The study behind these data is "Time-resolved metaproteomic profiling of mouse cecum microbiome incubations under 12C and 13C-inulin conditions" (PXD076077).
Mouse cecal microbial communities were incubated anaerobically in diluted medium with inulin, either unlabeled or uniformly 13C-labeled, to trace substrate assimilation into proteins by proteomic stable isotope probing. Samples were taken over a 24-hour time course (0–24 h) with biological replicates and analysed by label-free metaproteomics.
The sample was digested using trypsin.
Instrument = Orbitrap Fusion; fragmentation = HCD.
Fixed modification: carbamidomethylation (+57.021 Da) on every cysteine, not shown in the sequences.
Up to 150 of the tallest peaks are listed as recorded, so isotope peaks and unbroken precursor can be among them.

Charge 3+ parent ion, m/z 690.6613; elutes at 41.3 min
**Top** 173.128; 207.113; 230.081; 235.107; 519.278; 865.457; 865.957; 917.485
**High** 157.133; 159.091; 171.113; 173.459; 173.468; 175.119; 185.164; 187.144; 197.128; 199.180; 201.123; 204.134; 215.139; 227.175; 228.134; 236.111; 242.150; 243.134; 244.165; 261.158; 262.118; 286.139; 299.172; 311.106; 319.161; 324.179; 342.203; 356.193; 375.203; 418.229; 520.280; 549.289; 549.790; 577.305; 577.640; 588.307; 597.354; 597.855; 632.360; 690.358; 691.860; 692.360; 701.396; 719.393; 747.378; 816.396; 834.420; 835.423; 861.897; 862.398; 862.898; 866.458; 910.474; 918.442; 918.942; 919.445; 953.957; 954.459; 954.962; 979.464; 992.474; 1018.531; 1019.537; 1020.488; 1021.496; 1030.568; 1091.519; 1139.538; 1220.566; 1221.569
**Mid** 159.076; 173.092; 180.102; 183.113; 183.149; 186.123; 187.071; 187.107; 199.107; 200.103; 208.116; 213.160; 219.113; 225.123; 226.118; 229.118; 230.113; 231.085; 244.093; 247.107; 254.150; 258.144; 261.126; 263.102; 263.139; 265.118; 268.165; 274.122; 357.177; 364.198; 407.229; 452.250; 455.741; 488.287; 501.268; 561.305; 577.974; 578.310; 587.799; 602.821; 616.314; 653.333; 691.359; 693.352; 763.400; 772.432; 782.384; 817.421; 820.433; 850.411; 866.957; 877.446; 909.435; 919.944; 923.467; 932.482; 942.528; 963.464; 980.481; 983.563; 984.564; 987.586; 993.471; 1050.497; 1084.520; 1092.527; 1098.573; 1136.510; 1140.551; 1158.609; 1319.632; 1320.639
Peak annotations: y2 204.13, y3 319.16, y4 418.23, y5 519.28, y6 632.36, y7 719.39, y8 834.42, y9 963.46, y10 1020.49, y11 1091.52, y12 1220.57, y13 1319.63, y16++ 861.90, y17++ 918.44, y18++ 953.96, b2 235.11, b7 850.41, b8 979.46, b9 1050.50, y2-H2O 186.12, y2-NH3 187.11, y5-H2O 501.27, y17-H2O++ 909.44, a2 207.11, internal-VEAG 357.18, a2 13C 208.12, b2 13C 236.11, y5 13C 520.28, y8 13C 835.42, y16++ 13C 862.40, y16++ 13C2 862.90, y17++ 13C 918.94, y17++ 13C2 919.45, y17++ 13C3 919.94, y18++ 13C 954.46, y18++ 13C2 954.96, y10 13C 1021.50, y11 13C 1092.53, y12 13C 1221.57, y13 13C 1320.64
Best candidate: YALCDKVEAGEDSITVDGK
How sure: 0.99
PTMs: only the fixed ones
Elemental formula: C87H140N22O34S
Calculated monoisotopic mass: 2068.9623 Da
Explained intensity: 32%
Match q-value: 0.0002
Precursor neutral mass: 2068.962 Da
Order taken from the database: C4-K6, G18-K19